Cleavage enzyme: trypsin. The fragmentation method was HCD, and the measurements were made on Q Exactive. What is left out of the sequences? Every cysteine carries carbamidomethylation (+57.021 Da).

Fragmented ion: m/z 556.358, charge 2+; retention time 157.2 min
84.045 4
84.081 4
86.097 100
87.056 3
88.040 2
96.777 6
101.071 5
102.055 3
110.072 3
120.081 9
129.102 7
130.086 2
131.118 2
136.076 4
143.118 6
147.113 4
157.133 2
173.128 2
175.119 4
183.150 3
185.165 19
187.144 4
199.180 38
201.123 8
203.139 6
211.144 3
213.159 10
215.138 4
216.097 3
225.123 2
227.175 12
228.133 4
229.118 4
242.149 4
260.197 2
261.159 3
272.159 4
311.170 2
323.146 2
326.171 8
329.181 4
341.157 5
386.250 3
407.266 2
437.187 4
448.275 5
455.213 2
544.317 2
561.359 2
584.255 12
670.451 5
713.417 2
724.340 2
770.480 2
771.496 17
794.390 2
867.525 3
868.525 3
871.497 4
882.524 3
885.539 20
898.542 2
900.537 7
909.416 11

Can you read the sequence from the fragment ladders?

From precursor m/z 556.358 and charge 2+, the neutral mass comes to 1110.701 Da.

Beginning at water plus a proton (19.018), read the y ions from the C-terminus:
y1 147.113: +128.095 = K
y2 260.197: +113.084 = L/I
y? 670.451: +410.254 = an unread stretch
y? 771.496: +101.045 = T
y? 885.539: +114.043 = N
The last y ion falls 226.17 short of MH+, which corresponds to a gap consistent with L/I + L/I

The steps fix (226.17 Da)NT(410.254 Da)LK, where a mass stands for residues that they leave open. Read L as L or I.

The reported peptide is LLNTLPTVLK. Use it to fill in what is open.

LL accounts for the 226.17 gap (calc. 226.168).
LPTV accounts for the 410.254 gap (calc. 410.253).
Calculated mass 1110.701 Da; observed 1110.701 Da.

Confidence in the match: 0.99
Peak annotations: {"86.097": "Imm-L/I", "199.180": "a2", "885.539": "y8", "185.165": "int(VL-28)", "771.496": "y7", "227.175": "b2", "213.159": "int(VL)", "201.123": "int(TV)", "129.102": "y1-18", "670.451": "y6", "84.081": "Imm-K-17", "228.133": "int(LN)", "329.181": "int(LNT)", "187.144": "int(TL-28)", "147.113": "y1", "215.138": "int(TL)", "386.250": "y7^2", "211.144": "int(LP)", "216.097": "int(NT)", "87.056": "Imm-N", "183.150": "int(LP-28)", "867.525": "y8-18", "311.170": "int(LNT-18)", "173.128": "int(TV-28)", "130.086": "y1-17", "260.197": "y2"}